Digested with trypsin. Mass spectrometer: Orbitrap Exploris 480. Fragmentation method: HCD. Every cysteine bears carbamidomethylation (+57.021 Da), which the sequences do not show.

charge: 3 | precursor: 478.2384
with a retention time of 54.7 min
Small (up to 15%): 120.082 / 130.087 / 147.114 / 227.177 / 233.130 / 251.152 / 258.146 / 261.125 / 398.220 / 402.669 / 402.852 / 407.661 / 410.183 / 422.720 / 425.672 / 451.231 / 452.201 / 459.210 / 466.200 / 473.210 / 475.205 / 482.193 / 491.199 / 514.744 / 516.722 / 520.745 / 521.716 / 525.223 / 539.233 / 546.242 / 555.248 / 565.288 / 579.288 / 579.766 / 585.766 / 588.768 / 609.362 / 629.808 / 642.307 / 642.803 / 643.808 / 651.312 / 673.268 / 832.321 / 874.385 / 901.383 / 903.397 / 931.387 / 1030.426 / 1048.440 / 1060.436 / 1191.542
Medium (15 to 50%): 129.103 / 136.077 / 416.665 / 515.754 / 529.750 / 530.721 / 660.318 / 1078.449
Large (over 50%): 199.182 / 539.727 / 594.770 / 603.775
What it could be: {"IIPYLSFGEVEK plus a calcium ion in place of two protons (+37.947 Da), site not determined": "low, 40%"}
Interpreted peaks:
y10^2+ 603.775
a2 199.182
y10-H2O^2+ 594.770
immonium Y 136.077
y11^2+ 660.318
y1-H2O 129.103
y1-NH3 130.087
y1 147.114
y11-H2O^2+ 651.312
y10^3+ 402.852
y9^2+ 555.248
b2 227.177
y9-H2O^2+ 546.242
y2-H2O 258.146
PY-CO internal 233.130
PY internal 261.125
immonium F 120.082